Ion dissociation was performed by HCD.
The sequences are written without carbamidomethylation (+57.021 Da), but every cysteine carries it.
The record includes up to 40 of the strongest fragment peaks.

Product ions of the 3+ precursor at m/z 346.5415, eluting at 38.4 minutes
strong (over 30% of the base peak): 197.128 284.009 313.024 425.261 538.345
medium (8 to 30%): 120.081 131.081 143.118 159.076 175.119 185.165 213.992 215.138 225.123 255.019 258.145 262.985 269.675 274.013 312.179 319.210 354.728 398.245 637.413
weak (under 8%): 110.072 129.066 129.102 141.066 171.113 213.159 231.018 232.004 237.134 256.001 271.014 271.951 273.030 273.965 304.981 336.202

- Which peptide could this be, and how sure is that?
  ELSAVLIHR [very high]

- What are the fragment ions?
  {"Imm-H": 110.072, "y1": 175.119, "a2": 215.138, "b2-H2O": 225.123, "SAV internal": 258.145, "y4^2+": 269.675, "y2": 312.179, "y5^2+": 319.210, "y6^2+": 354.728, "y7^2+": 398.245, "y3": 425.261, "y4": 538.345, "y5": 637.413}

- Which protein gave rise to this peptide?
  Ubiquitin carboxyl-terminal hydrolase 48 (USP48, Q86UV5), residues 337 to 345.

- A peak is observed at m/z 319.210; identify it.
  Identity of m/z 319.210: y5^2+ - the last 5 residues (VLIHR), charge 2+.

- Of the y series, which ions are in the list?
  y1, y2, y3, y4, y5, y6 and y7.

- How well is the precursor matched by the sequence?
  The expected m/z is 346.5416, making the error -0.2 ppm.